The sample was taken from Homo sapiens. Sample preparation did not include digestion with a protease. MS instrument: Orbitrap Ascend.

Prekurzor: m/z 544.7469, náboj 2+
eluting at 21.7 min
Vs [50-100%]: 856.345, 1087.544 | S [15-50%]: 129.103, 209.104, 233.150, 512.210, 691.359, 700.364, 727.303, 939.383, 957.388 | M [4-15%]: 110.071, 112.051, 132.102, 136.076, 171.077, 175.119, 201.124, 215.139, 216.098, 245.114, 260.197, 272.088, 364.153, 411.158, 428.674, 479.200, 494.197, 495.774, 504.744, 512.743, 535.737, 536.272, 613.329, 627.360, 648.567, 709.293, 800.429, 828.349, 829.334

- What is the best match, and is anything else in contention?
  AHSSESQETI [0.99]

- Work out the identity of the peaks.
  132.102 -> y1+, 233.150 -> y2+, 209.104 -> b2+, 512.210 -> b5+, 727.303 -> b7+, 364.153 -> b7++, 856.345 -> b8+, 428.674 -> b8++, 957.388 -> b9+, 479.200 -> b9++, 215.139 -> y2-H2O+, 494.197 -> b5-H2O+, 709.293 -> b7-H2O+, 939.383 -> b9-H2O+, 828.349 -> a8+, 535.737 -> precursor-H2O++, 216.098 -> internal-SQ, 110.071 -> Imm-H

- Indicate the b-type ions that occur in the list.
  b2, b5, b7, b8 and b9.

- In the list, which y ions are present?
  y1 and y2.